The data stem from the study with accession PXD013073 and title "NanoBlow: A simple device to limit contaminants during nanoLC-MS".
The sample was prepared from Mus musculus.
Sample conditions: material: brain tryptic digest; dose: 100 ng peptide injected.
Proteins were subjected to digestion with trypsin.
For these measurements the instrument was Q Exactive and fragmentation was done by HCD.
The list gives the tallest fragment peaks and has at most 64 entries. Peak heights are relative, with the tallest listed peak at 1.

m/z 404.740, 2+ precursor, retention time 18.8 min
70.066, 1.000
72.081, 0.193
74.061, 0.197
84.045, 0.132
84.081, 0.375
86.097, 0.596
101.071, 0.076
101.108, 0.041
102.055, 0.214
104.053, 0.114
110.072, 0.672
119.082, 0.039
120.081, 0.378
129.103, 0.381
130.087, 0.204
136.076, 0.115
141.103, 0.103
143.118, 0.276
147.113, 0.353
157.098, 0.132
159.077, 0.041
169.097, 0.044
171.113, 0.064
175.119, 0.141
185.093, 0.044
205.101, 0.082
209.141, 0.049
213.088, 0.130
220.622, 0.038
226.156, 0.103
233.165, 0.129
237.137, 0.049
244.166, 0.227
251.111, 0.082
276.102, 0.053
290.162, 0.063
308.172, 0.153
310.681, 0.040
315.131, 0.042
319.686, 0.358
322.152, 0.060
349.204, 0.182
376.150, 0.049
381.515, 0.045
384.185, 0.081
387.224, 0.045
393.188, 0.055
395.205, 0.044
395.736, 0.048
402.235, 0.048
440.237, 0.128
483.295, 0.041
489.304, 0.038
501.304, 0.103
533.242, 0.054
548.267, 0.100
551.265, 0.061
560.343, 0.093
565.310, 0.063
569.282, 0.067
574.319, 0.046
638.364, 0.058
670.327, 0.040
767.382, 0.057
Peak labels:
y1 +K	147.11
y2 +P	244.17
y4 +GT	402.24
y5 +V	501.30
y6 +H	638.36
y6 2+	319.69
b2 +GL	171.11
b3 +H	308.17
b6 +VGT	565.31
y1-H2O	129.10
y1-NH3	130.09
y2-H2O	226.16
y5-H2O	483.30
y6-H2O 2+	310.68
b3-H2O	290.16
a2	143.12
p-H2O 2+	395.74
int(VG)	157.10
int(GT)	159.08
int(HV-CO)	209.14
int(HV)	237.14
int(HVGT)	395.21
imm P	70.07
imm V	72.08
imm T	74.06
imm K-NH3	84.08
imm L/I	86.10
imm K	101.11
imm H	110.07
Peptide candidates:
1. GLHVGTPK, probability 0.99
Mods: none
Share of listed intensity explained: 65%
Bond coverage: 5 of 7
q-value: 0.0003
Protein match: AP-3 complex subunit beta-2 (Ap3b2, Q9JME5)
Neutral mass: 807.465 Da
Residues whose order the peaks leave open: G1-L2, G5-T6